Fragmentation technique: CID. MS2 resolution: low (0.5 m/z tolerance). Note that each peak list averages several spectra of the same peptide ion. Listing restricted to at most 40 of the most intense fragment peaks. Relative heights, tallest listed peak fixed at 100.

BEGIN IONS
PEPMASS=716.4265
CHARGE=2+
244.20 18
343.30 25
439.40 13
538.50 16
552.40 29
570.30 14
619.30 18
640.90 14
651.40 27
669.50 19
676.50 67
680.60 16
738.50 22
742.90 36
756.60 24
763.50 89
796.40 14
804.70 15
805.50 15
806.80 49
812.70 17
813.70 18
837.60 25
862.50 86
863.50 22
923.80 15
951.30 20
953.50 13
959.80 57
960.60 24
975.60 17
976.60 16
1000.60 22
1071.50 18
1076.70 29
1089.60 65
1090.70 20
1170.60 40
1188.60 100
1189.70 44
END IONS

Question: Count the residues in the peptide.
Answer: The peptide is 13 residues long.

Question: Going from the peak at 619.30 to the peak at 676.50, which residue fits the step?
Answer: Gap: 57.20 | Match: glycine (G) | Residue mass: 57.02

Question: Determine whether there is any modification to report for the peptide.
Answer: No, nothing to report.

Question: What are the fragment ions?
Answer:
ion	m/z
y2 +PK	244.20
y3 +V	343.30
y5 +YL	619.30
y6 +G	676.50
y7 +S	763.50
y8 +V	862.50
y9 +L	975.60
y10 +T	1076.70
b5	570.30
b6 +V	669.50
b7 +S	756.60
b9 +GY	976.60
b10 +L	1089.60
b11 +V	1188.60
b5-18	552.40
b6-18	651.40
b7-18	738.50
y4-17 or b4-18	439.40
y8 isotope	863.50
b10 isotope	1090.70

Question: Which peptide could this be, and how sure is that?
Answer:
- ELLTLVSGYLVPK, probability 0.99

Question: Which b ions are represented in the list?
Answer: b5, b6, b7, b9, b10 and b11.